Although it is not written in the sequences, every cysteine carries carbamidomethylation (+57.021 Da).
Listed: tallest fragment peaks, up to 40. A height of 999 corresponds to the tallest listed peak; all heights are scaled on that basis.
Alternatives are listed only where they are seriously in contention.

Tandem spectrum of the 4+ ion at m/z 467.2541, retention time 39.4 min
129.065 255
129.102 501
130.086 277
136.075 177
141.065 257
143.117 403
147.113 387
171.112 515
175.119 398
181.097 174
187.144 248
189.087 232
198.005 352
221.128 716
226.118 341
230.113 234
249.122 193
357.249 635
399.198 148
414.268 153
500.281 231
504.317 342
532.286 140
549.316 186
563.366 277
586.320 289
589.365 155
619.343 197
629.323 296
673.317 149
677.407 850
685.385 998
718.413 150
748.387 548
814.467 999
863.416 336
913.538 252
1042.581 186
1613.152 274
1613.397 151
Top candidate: VATPQQAQEVHNFLRK, very high
Modified residues: none
Share of listed intensity explained: 35%
Cleavages seen: 8 of 15
Neutral mass: 1864.987 Da
Assignments:
ion	m/z
y(6)	814.467
y(5)	677.407
b(2)	171.112
y(1)-H2O	129.102
a(2)	143.117
y(1)	147.113
y(1)-NH3	130.086
y(4)	563.366
y(7)	913.538
y(8)	1042.581
y(13)+++	532.286
Likely co-fragmented peptide: ADEDFPIK (2+, m/z 467.73): y(3) 357.249, y(4) 504.317, y(5) 619.343, y(6) 748.387, y(7) 863.416

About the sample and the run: Organism of origin: Schistosoma mansoni. Sample details: material: esophageal fragment of adult worm; time: adult, 45 days after mouse infection. Protein digestion was performed with trypsin. Tandem mass spectra were obtained on Q Exactive HF.